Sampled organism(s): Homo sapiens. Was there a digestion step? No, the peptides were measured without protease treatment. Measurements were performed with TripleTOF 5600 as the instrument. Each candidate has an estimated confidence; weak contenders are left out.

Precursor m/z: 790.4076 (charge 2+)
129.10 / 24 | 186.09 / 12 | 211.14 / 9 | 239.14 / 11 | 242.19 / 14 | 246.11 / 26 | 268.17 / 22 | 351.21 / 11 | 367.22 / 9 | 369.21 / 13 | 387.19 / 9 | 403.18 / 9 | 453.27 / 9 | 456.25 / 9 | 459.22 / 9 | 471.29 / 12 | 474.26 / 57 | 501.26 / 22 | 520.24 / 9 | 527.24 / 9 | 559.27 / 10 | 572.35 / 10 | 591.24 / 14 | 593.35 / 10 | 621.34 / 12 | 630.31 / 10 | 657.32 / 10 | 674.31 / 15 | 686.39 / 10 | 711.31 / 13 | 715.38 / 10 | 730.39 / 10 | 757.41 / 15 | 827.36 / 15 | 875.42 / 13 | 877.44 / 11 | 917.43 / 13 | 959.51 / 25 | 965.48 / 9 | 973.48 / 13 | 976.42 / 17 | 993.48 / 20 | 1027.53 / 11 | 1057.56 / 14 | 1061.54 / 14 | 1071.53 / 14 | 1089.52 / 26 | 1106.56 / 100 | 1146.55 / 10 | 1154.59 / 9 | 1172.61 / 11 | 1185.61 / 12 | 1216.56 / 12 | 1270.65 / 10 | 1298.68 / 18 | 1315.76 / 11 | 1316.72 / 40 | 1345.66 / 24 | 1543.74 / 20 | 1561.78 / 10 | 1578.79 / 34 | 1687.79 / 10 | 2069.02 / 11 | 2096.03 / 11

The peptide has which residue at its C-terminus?
Serine, symbol S.

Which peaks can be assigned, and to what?
y5 474.26, y6 +F 621.34, b2 +LK 242.19, b4 +TQ 471.29, b5 +T 572.35, b6 +N 686.39, b7 +A 757.41, b9 +SD 959.51, b10 +F 1106.56, b12 +PI 1316.72, y3-H2O 246.11, y5-H2O 456.25, b4-H2O 453.27, b10-NH3 1089.52, b11-H2O 1185.61, b12-H2O 1298.68, internal PIG 268.17, internal PIGT 369.21

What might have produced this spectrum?
- LKTQTNASDFPIGTS (firm)

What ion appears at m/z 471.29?
The signal at m/z 471.29 corresponds to b4, namely the first 4 residues (LKTQ), charge 1+.